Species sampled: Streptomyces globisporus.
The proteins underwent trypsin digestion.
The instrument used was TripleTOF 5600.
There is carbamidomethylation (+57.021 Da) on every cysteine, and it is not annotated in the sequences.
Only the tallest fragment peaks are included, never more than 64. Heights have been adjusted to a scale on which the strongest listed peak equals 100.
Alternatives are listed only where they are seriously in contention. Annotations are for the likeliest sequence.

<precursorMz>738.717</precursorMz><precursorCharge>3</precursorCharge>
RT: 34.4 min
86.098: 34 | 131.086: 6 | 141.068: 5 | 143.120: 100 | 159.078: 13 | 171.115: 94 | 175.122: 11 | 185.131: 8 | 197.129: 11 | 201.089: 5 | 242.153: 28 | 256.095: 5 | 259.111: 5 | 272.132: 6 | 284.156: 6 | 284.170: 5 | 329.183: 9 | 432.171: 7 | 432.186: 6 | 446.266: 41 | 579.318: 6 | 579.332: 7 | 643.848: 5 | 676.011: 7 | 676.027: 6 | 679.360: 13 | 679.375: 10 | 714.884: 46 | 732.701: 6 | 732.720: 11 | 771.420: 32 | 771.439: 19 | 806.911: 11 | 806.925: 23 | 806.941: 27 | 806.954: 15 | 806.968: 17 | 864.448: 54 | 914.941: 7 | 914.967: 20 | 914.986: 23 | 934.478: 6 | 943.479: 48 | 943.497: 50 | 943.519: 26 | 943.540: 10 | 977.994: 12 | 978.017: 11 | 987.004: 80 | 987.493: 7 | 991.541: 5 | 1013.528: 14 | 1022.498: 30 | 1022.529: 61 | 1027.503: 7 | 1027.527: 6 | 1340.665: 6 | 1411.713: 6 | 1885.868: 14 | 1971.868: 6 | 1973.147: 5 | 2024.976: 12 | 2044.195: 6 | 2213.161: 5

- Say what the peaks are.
  y1 +R	175.122
y4 +LAS	446.266
y11 2+	579.318
y12 2+ +E	643.848
y13 2+ +A	679.360
y14 2+ +A	714.884
y15 2+ +I	771.420
y16 2+ +A	806.941
y17 2+ +D	864.448
y18 2+ +T	914.986
y19 2+ +G	943.497
y20 2+ +S	987.004
y21 2+ +A	1022.529
b2 +GL	171.115
b3 +A	242.153
b4 +S	329.183
y10-NH3	1027.527
y13-NH3	1340.665
y14-NH3	1411.713
y19-H2O 2+	934.478
y20-H2O 2+	977.994
y21-H2O 2+	1013.528
a2	143.120
precursor-H2O 3+	732.720
int. AS-H2O	141.068
int. AS	159.078
int. LA	185.131
int. AE	201.089
immonium L/I	86.098

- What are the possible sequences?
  {"GLASGTDAIAAELAANRADLASR": "almost certain"}

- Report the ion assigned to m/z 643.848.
  The signal at m/z 643.848 corresponds to y12 2+, namely the last 12 residues (ELAANRADLASR), charge 2+.